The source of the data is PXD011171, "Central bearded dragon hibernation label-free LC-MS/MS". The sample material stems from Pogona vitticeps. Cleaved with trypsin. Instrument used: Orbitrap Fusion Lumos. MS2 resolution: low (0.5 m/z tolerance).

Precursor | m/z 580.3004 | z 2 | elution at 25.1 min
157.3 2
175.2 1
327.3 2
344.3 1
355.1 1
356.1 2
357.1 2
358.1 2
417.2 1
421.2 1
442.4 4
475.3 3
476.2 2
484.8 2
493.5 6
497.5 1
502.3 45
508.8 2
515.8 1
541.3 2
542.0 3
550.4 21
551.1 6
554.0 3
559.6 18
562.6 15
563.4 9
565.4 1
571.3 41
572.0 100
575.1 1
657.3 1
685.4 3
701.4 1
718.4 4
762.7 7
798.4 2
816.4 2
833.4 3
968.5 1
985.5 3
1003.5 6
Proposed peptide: GIRDNERSGR
Probability: 99%
Next best: none found
Modifications: none
Elemental formula: C44H78N20O17
Monoisotopic mass: 1158.5854 Da
Precursor error: +0.7 ppm
Annotated peaks:
571.3 → precursor-H2O(2+)
493.5 → b9(2+)
442.4 → b4
718.4 → y6
985.5 → b9
475.3 → y4
685.4 → b6
833.4 → y7
175.2 → y1